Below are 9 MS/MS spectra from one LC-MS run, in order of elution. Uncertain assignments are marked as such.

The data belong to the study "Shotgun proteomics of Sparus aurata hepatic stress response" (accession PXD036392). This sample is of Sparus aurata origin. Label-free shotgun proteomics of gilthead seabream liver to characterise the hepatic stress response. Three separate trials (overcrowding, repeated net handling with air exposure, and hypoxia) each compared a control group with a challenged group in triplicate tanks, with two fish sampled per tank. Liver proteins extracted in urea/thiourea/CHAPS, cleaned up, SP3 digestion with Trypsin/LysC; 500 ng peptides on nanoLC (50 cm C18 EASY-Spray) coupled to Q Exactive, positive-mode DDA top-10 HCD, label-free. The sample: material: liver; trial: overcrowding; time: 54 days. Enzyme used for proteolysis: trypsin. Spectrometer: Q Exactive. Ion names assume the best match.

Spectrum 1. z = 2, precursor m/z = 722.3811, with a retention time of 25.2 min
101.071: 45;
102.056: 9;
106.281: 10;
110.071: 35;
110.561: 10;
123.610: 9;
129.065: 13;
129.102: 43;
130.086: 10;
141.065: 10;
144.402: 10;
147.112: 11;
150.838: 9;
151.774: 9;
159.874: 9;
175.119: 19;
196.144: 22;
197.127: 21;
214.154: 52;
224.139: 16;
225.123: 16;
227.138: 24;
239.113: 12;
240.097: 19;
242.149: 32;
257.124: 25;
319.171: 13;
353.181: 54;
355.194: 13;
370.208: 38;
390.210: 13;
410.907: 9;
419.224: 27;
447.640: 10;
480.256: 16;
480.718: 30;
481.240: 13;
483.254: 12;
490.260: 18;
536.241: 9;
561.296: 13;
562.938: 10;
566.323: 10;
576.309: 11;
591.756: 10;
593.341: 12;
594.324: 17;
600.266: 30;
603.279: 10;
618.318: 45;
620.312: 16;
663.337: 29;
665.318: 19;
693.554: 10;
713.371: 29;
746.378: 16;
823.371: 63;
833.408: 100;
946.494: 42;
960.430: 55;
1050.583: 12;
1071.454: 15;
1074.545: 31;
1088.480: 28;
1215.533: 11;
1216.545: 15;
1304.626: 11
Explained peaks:
101.071: a1
129.065: internal GA
129.102: y1-H2O
130.086: y1-NH3
147.112: y1
214.154: a2
224.139: b2-H2O
225.123: b2-NH3
242.149: b2
257.124: internal QQ
353.181: b3-NH3
370.208: b3
419.224: y5
480.256: b4-H2O
481.240: b4-NH3
490.260: y6
561.296: y7
593.341: b5-H2O
594.324: b5-NH3
618.318: y8
713.371: precursor-H2O++
746.378: y9
833.408: y10
946.494: y11
1074.545: y12
Candidate: QLQQISQGAASGGAK
Confidence: 99%
Lower-ranked matches: nothing close
Intensity explained: 51%
Measured neutral mass: 1442.748 Da
Residues the ladder does not order: Q1-L2, S11-A14

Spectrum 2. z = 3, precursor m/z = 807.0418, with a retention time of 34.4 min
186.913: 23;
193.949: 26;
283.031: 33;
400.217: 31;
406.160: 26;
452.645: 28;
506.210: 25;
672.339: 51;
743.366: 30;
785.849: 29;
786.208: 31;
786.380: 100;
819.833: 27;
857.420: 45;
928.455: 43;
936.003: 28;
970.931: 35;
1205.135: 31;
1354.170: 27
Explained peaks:
506.210: b5
672.339: y6
786.380: y8
857.420: y9
928.455: y10
Candidate: ETSSTETSQGQAAAAAAAGGPSGQQR
Confidence: 60%
Lower-ranked matches: nothing close
Measured neutral mass: 2418.104 Da

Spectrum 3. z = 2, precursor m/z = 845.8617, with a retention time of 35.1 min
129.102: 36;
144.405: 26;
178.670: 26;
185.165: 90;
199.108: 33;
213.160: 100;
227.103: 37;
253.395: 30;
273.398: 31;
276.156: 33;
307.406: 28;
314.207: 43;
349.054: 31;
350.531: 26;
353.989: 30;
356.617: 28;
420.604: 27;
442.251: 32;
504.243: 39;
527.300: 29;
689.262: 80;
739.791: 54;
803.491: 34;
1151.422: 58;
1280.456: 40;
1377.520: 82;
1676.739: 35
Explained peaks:
129.102: y1-H2O
185.165: a2
199.108: internal TP
213.160: b2
227.103: internal PE
276.156: y2
314.207: b3
689.262: y11++
739.791: y12++
1151.422: y9
1280.456: y10
1377.520: y11
Candidate: LVTPEDDEEEEEEK
Confidence: 90%
Lower-ranked matches: nothing close
Intensity explained: 60%
Measured neutral mass: 1689.709 Da
Residues the ladder does not order: L1-V2, D6-E12, E13-K14

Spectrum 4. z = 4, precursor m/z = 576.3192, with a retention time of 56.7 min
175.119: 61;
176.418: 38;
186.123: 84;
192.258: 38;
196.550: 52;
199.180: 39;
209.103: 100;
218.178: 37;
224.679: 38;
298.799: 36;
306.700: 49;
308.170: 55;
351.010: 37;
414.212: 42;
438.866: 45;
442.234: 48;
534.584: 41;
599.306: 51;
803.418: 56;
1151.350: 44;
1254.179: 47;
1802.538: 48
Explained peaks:
175.119: y1
209.103: b2
306.700: y5++
308.170: b3
Candidate: AHVIVMAATNRPNSIDPALRR
Confidence: 60%
Lower-ranked matches: nothing close
Measured neutral mass: 2301.248 Da

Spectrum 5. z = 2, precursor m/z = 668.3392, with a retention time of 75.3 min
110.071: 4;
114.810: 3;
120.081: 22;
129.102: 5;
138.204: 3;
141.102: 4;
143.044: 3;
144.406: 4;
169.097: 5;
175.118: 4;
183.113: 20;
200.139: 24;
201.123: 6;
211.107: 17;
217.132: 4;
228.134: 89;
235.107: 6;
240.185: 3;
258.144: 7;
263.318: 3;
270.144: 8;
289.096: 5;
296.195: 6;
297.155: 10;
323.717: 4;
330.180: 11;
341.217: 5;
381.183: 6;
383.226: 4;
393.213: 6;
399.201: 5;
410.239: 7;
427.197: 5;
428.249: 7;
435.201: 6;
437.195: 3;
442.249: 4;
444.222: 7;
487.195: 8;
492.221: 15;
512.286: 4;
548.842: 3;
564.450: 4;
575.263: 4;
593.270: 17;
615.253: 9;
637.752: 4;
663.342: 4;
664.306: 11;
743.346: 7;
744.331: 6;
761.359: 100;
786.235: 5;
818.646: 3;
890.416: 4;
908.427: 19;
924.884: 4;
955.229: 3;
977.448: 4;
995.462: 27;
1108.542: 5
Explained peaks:
120.081: F immonium
129.102: y1-H2O
141.102: internal PA-CO
169.097: internal PA
183.113: internal IS-H2O
200.139: a2
201.123: internal IS
211.107: b2-NH3
228.134: b2
235.107: internal SF
258.144: y2-NH3
270.144: internal PAT
289.096: internal C[Carbamidomethyl]Q
341.217: b3
381.183: y7++
410.239: b4-H2O
428.249: b4
435.201: y3
487.195: internal PATGC[Carbamidomethyl]
492.221: y4
575.263: y5-H2O
593.270: y5
615.253: internal PATGC[Carbamidomethyl]Q
664.306: y6
743.346: y7-H2O
744.331: y7-NH3
761.359: y7
890.416: y8-H2O
908.427: y8
977.448: y9-H2O
995.462: y9
1108.542: y10
Candidate: LNISFPATGC[Carbamidomethyl]QK
Confidence: 99%
Lower-ranked matches: nothing close
Intensity explained: 79%
Measured neutral mass: 1334.664 Da
Residues the ladder does not order: L1-N2, C10-K12

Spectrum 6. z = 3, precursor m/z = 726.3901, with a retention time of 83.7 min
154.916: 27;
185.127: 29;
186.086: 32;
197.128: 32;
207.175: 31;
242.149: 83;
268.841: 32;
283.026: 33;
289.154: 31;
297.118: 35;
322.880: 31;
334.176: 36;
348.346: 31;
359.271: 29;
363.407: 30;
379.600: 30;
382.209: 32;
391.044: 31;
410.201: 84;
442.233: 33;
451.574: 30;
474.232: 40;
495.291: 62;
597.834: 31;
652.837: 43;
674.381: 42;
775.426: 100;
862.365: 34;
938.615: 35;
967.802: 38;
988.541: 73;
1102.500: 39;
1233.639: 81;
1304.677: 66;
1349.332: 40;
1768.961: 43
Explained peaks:
242.149: b3
334.176: internal LYG
410.201: b5-NH3
652.837: y13++
674.381: y6
775.426: y7
988.541: y9
1233.639: y12
1304.677: y13
Candidate: AGIANLYGIAGSTNVTGDQVKK
Confidence: 90%
Lower-ranked matches: nothing close
Intensity explained: 40%
Measured neutral mass: 2176.148 Da
Residues the ladder does not order: A1-I3, A4-I9, G11-T13, N14-V15, G17-K22

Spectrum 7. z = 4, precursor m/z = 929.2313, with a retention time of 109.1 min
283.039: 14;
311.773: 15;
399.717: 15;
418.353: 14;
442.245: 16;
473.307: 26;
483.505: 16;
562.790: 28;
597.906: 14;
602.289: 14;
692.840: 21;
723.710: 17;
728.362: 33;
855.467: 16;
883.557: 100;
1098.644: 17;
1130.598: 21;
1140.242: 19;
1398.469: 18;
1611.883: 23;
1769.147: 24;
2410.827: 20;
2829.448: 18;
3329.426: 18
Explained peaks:
473.307: y5
692.840: b13++
728.362: b14++
883.557: y9
1098.644: y11
Candidate: KHTVVVADTGDFNAIDEYKPQDATTNPSLILAAAK
Confidence: 60%
Lower-ranked matches: nothing close
Measured neutral mass: 3712.896 Da

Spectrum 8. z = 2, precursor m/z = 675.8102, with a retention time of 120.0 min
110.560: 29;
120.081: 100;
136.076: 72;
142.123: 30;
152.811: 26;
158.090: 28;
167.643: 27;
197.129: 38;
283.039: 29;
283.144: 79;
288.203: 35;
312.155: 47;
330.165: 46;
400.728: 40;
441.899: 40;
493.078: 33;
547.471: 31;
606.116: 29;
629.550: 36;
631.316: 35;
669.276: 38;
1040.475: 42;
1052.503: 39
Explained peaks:
120.081: F immonium
136.076: Y immonium
158.090: y1-NH3
283.144: a2
288.203: y2
631.316: y6
1040.475: y9
Candidate: YFFFDDGNGLR
Confidence: 90%
Lower-ranked matches: nothing close
Intensity explained: 41%
Measured neutral mass: 1349.606 Da
Residues the ladder does not order: Y1-F2, F3-D5, D6-G9, L10-R11

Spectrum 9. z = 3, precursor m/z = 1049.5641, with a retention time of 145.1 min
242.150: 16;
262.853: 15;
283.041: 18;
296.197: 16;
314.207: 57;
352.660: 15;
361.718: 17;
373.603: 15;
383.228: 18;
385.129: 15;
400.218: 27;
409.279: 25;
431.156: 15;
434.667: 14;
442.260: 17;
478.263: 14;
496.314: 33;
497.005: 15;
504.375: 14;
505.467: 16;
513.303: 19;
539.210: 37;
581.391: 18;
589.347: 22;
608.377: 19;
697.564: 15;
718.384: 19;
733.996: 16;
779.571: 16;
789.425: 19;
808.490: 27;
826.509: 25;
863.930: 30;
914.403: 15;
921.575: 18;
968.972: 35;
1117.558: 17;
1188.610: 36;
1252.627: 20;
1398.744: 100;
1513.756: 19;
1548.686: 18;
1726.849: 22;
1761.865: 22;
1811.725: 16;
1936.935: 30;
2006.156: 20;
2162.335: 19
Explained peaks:
242.150: internal IQ
296.197: b3-H2O
314.207: b3
400.218: internal SIQA
409.279: b4-H2O
496.314: b5-H2O
539.210: internal PNPDD
589.347: y4
718.384: y5
789.425: y6
808.490: b8-H2O
826.509: b8
921.575: b9-H2O
968.972: y17++
1117.558: y9
1188.610: y10
1398.744: y12
1513.756: y13
1936.935: y17
Candidate: TVLLSIQALLSAPNPDDPLANDVAEQWKK
Confidence: 90%
Lower-ranked matches: nothing close
Intensity explained: 54%
Measured neutral mass: 3145.670 Da
Residues the ladder does not order: T1-L3, L4-A8, L9-A12, P13-D16, P18-L19, N21-V23, Q26-K29